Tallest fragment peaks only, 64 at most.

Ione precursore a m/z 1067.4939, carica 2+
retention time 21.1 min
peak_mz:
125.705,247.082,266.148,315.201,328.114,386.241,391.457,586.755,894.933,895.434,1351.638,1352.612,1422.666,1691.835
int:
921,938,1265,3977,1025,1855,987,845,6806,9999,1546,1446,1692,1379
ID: EDTPPATASSDSSSTTAAAAPAK
Conf.: 0.90
Calculated monoisotopic mass: 2132.9710 Da
Cleavages seen: 6 of 22
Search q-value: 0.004
Neutral mass: 2132.973 Da
Order not shown by the fragments: E1-T3, P5-T7, S9-A19, P21-K23
Fragment matches:
| m/z | ion |
|---|---|
| 266.148 | internal-PPA |
| 315.201 | y3 |
| 328.114 | b3-H2O |
| 386.241 | y4 |
| 894.933 | y20++ |
| 895.434 | y20++ isotope |
| 1351.638 | y15 |
| 1422.666 | y16 |
| 1691.835 | y19 |

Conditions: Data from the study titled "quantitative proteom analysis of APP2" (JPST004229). The material is from Arabidopsis thaliana. The sample was digested using trypsin. Spectra were recorded on Orbitrap Exploris 480 using HCD fragmentation.